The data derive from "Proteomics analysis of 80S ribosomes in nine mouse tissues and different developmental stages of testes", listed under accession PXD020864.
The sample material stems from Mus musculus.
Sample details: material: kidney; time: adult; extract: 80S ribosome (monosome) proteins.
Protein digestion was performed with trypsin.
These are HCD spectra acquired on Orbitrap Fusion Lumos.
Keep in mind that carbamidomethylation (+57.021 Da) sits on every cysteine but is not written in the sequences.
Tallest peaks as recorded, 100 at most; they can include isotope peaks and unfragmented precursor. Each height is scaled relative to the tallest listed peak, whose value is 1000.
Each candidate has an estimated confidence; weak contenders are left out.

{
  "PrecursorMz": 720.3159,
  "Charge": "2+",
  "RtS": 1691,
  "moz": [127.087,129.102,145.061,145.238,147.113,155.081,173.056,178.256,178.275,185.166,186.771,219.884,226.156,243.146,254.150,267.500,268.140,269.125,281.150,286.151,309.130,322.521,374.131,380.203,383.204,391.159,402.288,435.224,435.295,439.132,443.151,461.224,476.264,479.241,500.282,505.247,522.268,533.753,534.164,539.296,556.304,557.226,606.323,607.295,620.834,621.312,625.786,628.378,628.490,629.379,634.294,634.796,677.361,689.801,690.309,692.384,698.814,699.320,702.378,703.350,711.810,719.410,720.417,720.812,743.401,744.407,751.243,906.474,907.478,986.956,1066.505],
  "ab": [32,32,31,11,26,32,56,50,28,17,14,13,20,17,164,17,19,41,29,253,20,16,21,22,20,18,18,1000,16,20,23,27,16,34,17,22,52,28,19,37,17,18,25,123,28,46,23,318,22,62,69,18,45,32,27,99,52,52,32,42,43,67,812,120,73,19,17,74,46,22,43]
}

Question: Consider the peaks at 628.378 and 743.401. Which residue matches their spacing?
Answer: The gap comes to 115.023. The residue that fits is aspartate (D), residue mass 115.027.

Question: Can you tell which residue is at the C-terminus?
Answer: K, lysine.

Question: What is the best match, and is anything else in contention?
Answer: (carb)-ESNCYDPERVK
ID confidence: 85%

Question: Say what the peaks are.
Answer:
m/z 147.113: y(1)
m/z 402.288: y(3)
m/z 628.378: y(5)
m/z 743.401: y(6)
m/z 906.474: y(7)
m/z 1066.505: y(8)
m/z 533.753: y(8)++
m/z 634.294: y(10)++
m/z 173.056: b(1)
m/z 374.131: b(3)
m/z 534.164: b(4)
m/z 129.102: y(1)-H2O
m/z 625.786: y(10)-NH3++
m/z 145.061: a(1)
m/z 711.810: parent-NH3++
m/z 383.204: int. PER
m/z 439.132: int. CYD
m/z 629.379: y(5) iso1
m/z 634.796: y(10)++ iso1
m/z 744.407: y(6) iso1
m/z 907.478: y(7) iso1

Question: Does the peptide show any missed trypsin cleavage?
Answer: The enzyme failed to cut after R9, giving a count of 1.

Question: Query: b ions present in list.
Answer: b1, b3 and b4.

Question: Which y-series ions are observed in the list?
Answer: y1, y3, y5, y6, y7, y8 and y10.